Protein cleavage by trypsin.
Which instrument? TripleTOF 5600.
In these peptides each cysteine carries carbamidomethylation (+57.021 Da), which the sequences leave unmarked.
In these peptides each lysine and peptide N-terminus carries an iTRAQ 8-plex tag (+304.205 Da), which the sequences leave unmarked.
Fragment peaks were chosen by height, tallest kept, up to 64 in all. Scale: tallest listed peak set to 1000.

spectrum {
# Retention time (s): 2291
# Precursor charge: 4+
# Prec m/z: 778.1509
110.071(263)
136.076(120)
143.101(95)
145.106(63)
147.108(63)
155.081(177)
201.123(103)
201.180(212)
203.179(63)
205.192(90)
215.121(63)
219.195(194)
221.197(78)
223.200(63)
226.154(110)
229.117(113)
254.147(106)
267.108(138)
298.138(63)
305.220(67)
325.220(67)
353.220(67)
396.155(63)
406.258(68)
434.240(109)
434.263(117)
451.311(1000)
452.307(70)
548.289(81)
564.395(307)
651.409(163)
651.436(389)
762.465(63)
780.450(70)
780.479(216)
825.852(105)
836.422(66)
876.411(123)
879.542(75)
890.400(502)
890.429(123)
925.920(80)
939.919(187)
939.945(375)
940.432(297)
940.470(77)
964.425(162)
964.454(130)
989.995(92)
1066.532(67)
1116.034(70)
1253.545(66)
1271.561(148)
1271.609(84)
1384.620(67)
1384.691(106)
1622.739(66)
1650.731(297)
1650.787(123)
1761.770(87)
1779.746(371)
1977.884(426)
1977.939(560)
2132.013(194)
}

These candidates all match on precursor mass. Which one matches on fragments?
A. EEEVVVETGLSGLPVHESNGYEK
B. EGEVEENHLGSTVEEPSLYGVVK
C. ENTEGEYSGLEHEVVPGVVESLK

Answer C: ENTEGEYSGLEHEVVPGVVESLK.

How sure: very strong, 99%
Ions assigned: immonium H (110.07) | immonium Y (136.08) | int PG (155.08) | int SL (201.12) | int EV (229.12) | int VPG (254.15) | int EH (267.11) | int VVPG (353.22) | a(1) (406.26) | b(1) (434.26) | y(1) (451.31) | b(2) (548.29) | y(2) (564.40) | y(3) (651.44) | y(4)-H2O (762.47) | y(4) (780.48) | y(5) (879.54) | b(13)++ (890.40) | b(14)++ (939.95) | b(6) (964.45) | b(18)++ (1116.03) | b(9)-H2O (1253.55) | b(9) (1271.56) | b(12) (1650.73) | b(13)-H2O (1761.77) | b(15) (1977.94) | b(17) (2132.01)